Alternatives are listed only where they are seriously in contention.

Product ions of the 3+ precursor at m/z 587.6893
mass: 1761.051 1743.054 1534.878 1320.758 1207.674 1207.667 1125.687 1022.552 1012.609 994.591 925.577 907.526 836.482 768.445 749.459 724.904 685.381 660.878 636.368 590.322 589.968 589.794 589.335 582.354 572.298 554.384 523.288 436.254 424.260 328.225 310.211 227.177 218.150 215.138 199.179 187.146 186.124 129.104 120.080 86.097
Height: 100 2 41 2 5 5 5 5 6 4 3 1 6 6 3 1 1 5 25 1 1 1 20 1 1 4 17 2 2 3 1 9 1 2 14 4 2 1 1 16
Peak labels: 1761.05 prec, 1534.88 y15, 636.37 y6, 523.29 y5, 86.10 imm L/I, 199.18 a2, 227.18 b2, 836.48 y8, 1012.61 b10, 1125.69 b11, 1022.55 y10, 660.88 y13(2+), 1207.67 y12, 994.59 b10-18, 554.38 b5, 187.15 internal LT-28, 749.46 y7, 925.58 b9, 328.23 b3, 215.14 internal LT, 436.25 y4, 1320.76 y13, 186.12 internal GK, 120.08 imm F, 907.53 y9, 218.15 y2, 310.21 b3-18
Suggested sequence: LLTILGKDASLLSAFAK - confident
Modified residues: none
Calculated mass: 1760.0448 Da
Error: +0.7 ppm
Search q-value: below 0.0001
Precursor neutral mass: 1760.046 Da
Residues the ladder does not order: G6-K7, A14-F15, A16-K17

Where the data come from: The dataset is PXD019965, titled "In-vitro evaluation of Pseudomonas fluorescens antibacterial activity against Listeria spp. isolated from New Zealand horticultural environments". Sample: Pseudomonas fluorescens. Conditions of this sample: material: cells; medium: BHI broth; time: 24 h growth; extract: whole-cell lysate, tryptic digest. The proteins had been digested by trypsin. Spectra were acquired on TripleTOF 6600.